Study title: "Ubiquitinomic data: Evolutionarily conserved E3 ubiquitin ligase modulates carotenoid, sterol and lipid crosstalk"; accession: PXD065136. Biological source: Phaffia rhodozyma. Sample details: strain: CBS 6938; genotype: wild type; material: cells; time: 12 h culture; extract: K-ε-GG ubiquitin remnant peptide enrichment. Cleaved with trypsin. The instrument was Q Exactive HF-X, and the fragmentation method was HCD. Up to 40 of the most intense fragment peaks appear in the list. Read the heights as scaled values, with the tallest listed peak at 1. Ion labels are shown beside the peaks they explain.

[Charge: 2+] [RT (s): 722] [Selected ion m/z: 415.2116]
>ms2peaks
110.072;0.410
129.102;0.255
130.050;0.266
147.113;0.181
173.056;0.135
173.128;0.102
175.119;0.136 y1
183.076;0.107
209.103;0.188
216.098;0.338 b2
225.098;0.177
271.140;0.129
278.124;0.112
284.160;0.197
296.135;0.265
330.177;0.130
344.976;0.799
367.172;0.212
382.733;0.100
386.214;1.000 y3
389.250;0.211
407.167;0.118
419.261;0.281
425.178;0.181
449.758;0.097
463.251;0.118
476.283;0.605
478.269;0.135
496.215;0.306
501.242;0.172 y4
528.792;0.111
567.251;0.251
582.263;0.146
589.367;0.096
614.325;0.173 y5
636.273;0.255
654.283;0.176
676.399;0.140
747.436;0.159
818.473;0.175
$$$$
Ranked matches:
  TNIDPNR [good, 95%]
Modified residues: none
Elemental formula: C33H56N12O13
Precursor mass error: -0.4 ppm
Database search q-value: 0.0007
Precursor neutral mass: 828.409 Da